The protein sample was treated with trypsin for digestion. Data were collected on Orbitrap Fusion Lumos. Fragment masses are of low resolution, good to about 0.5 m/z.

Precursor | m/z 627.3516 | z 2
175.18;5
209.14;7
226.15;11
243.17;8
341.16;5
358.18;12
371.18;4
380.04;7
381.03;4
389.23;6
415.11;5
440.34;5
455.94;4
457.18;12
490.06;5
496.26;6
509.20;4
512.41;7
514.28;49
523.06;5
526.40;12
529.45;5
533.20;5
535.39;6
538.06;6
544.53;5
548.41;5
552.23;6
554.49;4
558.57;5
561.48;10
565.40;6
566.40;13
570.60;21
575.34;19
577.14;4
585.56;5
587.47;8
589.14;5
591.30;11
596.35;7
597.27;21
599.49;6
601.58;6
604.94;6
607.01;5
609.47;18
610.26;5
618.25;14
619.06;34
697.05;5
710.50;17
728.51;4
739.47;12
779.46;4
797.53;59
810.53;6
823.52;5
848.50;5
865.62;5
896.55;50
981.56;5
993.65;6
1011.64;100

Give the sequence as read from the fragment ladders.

The precursor has m/z 627.3516 and charge 2+, which gives a neutral mass of 1252.689 Da.

Reading from the C-terminal end, the y series starts at water plus a proton (19.018):
y1 175.18: +156.16 = R
y3 389.23: +214.05 = perhaps D + V, or L/I + T (order unknown)
y4 526.40: +137.17 = H
y5 597.27: +70.87 = A
y6 710.50: +113.23 = L/I
y7 797.53: +87.03 = S
y8 896.55: +99.02 = V
y9 1011.64: +115.09 = D
Subtracting the last y ion from MH+: 242.06 = perhaps E + L/I, or K/Q + N (order unknown)

The b ladder begins at 1.007 (a proton) and is read from the N-terminus:
b2 243.17: +242.16 = perhaps E + L/I, or K/Q + N (order unknown)
b3 358.18: +115.01 = D
b4 457.18: +99.00 = V
b? 728.51: +271.33 = perhaps D + R (order unknown)

Result: {242.16}DVSLAH{214.05}R, incomplete where a mass is shown. L = Leu or Ile.

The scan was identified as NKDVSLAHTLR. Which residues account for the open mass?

NK accounts for the 242.16 gap (calc. 242.138).
TL accounts for the 214.05 gap (calc. 214.132).
Calculated mass 1252.689 Da; observed 1252.689 Da.

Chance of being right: 0.99
Peak labels: 175.18 (y1), 226.15 (b2-NH3), 243.17 (b2), 341.16 (b3-NH3), 358.18 (b3), 371.18 (y3-H2O), 389.23 (y3), 457.18 (b4), 526.40 (y4), 561.48 (y10-H2O^2+), 570.60 (y10^2+), 597.27 (y5), 618.25 (precursor-H2O^2+), 710.50 (y6), 728.51 (b7), 779.46 (y7-H2O), 797.53 (y7), 848.50 (b8-NH3), 896.55 (y8), 993.65 (y9-H2O), 1011.64 (y9)